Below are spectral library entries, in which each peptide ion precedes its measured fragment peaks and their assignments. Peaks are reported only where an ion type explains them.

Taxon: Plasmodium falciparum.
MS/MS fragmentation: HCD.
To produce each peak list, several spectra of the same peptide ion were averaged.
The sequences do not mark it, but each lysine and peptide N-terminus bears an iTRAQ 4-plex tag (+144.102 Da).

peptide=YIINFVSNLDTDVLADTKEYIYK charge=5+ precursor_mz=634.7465
[136.076, 432] [imm. Y]
[145.108, 139] [intact tag]
[184.073, 107] [int(SN-H2O)]
[187.108, 82] [int(VS)]
[199.071, 73] [int(DT-H2O)]
[200.140, 151] [int(IN-CO)]
[201.123, 70] [int(LD-CO)]
[202.083, 379] [int(SN)]
[217.083, 105] [int(DT)]
[228.135, 163] [int(IN)]
[229.118, 81] [int(LD)]
[291.216, 510] [y1]
[308.174, 212] [b1]
[314.099, 94] [int(DTD-H2O)]
[332.109, 94] [int(DTD)]
[421.257, 425] [b2]
[454.279, 606] [y2]
[503.296, 65] [int(TKE)]
[534.341, 292] [b3]
[566.338, 108] [y6(2+)]
[567.365, 185] [y3]
[616.862, 677] [y7(2+)]
[620.390, 67] [a4]
[648.385, 999] [b4]
[674.374, 273] [y8(2+)]
[709.894, 620] [y9(2+)]
[730.430, 117] [y4]
[766.436, 440] [y10(2+)]
[795.454, 667] [b5]
[815.969, 123] [y11(2+)]
[859.469, 108] [y5]
[873.483, 78] [y12(2+)]
[894.528, 142] [b6]
[924.009, 82] [y13(2+)]
Probability correct: 99%